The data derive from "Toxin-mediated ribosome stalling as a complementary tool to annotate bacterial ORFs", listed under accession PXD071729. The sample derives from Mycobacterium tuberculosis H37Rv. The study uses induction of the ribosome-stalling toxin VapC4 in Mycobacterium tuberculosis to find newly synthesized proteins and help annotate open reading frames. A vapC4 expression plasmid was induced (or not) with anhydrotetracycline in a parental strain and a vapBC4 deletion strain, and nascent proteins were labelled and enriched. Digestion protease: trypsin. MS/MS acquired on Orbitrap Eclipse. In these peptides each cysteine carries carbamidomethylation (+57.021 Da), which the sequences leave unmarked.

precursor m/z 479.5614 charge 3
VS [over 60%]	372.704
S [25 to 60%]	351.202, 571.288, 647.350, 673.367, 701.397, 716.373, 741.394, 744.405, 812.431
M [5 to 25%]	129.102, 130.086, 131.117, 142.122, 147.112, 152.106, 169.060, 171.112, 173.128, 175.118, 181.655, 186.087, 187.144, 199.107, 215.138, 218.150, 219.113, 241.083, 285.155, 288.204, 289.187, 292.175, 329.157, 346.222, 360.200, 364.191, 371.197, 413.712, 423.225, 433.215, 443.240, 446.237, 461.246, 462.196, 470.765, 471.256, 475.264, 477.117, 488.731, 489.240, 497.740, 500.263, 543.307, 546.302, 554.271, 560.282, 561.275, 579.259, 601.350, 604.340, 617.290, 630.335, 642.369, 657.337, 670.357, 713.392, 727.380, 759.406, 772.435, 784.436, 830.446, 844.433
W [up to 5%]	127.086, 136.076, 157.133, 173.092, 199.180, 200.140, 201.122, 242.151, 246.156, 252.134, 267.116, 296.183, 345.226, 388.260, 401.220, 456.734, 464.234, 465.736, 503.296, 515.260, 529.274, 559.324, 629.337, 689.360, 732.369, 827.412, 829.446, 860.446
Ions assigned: 175.12 is y1 +R | 246.16 is y2 +A | 464.23 is y4 +AM[+15.9949] | 579.26 is y5 +D | 433.22 is y8++ +TGK | 497.74 is y9++ +E | 554.27 is y10++ +L | 515.26 is y5-CH4SO | 465.74 is y9-CH4SO++ | 488.73 is y9-H2O++ | 241.08 is b2-H2O
What it could be:
#1 EEALETGKDAM[+15.9949]AR (90%)
Modifications: oxidation on M11; Elemental formula: C57H97N17O24S; Theoretical neutral mass: 1435.6613 Da; Matched intensity: 6%; Bond coverage: 7 of 12; Protein: Bifunctional (p)ppGpp synthase/hydrolase RelA (relA, P9WHG9); Species: Mycobacterium tuberculosis; Neutral mass: 1435.662 Da; Stretches of unproven order: E1-A3, T6-K8, A10-M11
Probable co-eluting peptide: GQVLAEQGR/2 at m/z 479.26, with 186.09 is b2 | 285.16 is b3 | 360.20 is y3 | 560.28 is y5 | 673.37 is y6 | 772.44 is y7